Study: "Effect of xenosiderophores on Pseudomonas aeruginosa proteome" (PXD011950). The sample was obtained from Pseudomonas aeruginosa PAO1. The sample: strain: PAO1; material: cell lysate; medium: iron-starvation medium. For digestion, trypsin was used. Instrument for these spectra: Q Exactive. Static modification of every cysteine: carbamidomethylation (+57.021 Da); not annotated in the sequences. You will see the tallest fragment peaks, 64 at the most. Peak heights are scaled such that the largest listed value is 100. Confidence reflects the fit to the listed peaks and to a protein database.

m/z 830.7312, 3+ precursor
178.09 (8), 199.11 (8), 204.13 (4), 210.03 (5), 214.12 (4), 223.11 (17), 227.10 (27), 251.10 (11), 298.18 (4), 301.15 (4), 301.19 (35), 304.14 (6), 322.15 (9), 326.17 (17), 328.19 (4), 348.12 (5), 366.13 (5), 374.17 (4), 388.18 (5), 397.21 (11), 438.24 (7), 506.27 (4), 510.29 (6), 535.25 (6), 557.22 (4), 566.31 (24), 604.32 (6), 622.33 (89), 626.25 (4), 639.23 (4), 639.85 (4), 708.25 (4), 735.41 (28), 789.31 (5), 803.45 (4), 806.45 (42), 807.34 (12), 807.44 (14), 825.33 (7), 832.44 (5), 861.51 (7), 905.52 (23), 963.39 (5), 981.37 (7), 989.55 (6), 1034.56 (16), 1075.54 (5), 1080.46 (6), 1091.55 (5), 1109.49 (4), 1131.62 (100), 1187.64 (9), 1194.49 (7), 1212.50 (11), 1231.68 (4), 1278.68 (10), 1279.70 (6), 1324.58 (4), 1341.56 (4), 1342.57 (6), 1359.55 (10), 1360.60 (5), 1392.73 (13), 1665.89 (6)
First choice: YSDN[+0.9840]GTSVSSVNFPEVALPSHPGK
Conf.: 0.95
Modifications: deamidation on N4
Monoisotopic mass: 2489.1710 Da
Precursor mass error: +0.3 ppm
Explained intensity: 80%
Backbone bonds with an ion: 15 of 23
Neutral mass: 2489.172 Da
Residues whose order the peaks leave open: Y1-S2, N4-T6, S7-V8, S9-V11, P19-S20, G23-K24
Annotation:
204.13 y2
301.19 y3
438.24 y4
622.33 y6
735.41 y7
806.45 y8
905.52 y9
1034.56 y10
1131.62 y11
566.31 y11++
1278.68 y12
639.85 y12++
1392.73 y13
251.10 b2
366.13 b3
639.23 b6
825.33 b8
1212.50 b12
604.32 y6-H2O
348.12 b3-H2O
708.25 b7-H2O
981.37 b10-H2O
1080.46 b11-H2O
1194.49 b12-H2O
1341.56 b13-H2O
223.11 a2
199.11 int. PE-CO
214.12 int. VN
227.10 int. PE
298.18 int. LPS
301.15 int. SVN
304.14 int. PSH-H2O
322.15 int. PSH
326.17 int. PEV
374.17 int. FPE
388.18 int. SSVN
397.21 int. PEVA
510.29 int. PEVAL
1342.57 b13-H2O isotope